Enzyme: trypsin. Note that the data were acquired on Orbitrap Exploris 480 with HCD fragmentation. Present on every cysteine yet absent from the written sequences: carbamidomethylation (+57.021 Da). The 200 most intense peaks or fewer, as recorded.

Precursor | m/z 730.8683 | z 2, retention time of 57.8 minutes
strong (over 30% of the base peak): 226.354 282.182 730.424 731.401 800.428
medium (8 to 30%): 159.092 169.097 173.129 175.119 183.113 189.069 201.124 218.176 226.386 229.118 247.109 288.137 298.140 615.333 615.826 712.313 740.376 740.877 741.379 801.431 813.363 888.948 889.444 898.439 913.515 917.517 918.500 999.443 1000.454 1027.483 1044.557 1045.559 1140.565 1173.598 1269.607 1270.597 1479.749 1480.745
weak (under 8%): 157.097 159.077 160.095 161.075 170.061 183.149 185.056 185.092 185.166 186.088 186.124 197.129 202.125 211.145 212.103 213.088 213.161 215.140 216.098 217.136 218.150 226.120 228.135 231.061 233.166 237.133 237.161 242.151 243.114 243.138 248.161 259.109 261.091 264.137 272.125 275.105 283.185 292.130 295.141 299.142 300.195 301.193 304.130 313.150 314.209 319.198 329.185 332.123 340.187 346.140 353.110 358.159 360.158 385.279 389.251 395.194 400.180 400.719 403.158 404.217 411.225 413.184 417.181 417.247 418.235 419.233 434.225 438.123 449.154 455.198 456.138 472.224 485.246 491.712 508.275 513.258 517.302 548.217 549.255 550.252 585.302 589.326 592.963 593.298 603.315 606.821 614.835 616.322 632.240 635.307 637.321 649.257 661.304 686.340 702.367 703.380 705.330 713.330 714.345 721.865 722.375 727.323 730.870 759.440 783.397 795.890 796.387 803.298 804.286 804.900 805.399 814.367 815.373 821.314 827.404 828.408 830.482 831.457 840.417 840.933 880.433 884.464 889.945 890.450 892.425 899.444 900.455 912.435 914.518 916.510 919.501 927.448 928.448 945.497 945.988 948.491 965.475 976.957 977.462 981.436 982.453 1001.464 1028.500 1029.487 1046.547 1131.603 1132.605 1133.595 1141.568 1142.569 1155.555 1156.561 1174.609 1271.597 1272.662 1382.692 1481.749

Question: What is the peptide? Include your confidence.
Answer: GMVEMIPNAETLR
Confidence: almost certain, 98%

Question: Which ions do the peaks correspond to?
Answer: 161.075: a2 | 175.119: y1 | 189.069: b2 | 288.137: b3 | 360.158: MVE internal | 389.251: y3 | 400.719: y7++ | 417.181: b4 | 548.217: b5 | 589.326: y5 | 661.304: b6 | 686.340: y6-NH3 | 702.367: y12++ | 703.380: y6 | 721.865: prec-H2O++ | 730.870: prec++ | 783.397: y7-NH3 | 800.428: y7 | 801.431: y7 isotope | 913.515: y8 | 914.518: y8 isotope | 1044.557: y9 | 1045.559: y9 isotope | 1156.561: y10-NH3 | 1173.598: y10 | 1174.609: y10 isotope | 1269.607: b12-NH3 | 1272.662: y11
Likely interfering peptide: VTVLPAEPIEIEASHADIER (3+), giving 201.124: b2 | 300.195: b3 | 417.247: y3 | 603.315: y5 | 827.404: y7 | 898.439: y8 | 1027.483: y9 | 1140.565: y10 | 1382.692: y12 | 1479.749: y13